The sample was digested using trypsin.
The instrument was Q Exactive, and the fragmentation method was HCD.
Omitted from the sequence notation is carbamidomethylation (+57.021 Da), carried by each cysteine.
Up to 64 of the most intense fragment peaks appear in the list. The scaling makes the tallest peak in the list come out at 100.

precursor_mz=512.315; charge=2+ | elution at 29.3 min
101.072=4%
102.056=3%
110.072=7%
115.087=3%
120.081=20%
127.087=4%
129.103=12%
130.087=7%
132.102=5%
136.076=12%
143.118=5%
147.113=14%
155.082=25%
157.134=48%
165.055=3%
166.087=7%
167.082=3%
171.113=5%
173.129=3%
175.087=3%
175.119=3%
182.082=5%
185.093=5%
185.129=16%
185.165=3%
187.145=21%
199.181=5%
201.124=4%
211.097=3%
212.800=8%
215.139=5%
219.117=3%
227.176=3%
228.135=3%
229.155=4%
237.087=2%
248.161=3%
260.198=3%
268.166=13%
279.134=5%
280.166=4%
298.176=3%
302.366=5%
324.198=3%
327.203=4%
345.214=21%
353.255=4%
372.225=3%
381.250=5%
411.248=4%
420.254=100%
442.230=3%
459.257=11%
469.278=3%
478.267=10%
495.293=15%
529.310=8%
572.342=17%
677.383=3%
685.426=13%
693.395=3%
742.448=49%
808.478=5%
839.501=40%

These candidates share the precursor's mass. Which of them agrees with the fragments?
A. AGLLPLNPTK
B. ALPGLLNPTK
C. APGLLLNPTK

B, ALPGLLNPTK. Compare the matched b and y ions: 5 for A, 10 for B and 6 for C.

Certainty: 99%
Peak annotations:
ion	m/z
internal-PG-CO	127.087
y1-H2O	129.103
y1-NH3	130.087
internal-GL-CO	143.118
y1	147.113
internal-PG	155.082
a2	157.134
internal-GL	171.113
b2	185.129
internal-LL-CO	199.181
internal-LL	227.176
internal-LN	228.135
y2	248.161
internal-LPG	268.166
y3-H2O	327.203
y3	345.214
internal-LPGL	381.250
y8-H2O²⁺	411.248
y8²⁺	420.254
y4-NH3	442.230
y4	459.257
internal-PGLLN	495.293
y5	572.342
y6	685.426
y7	742.448
y8	839.501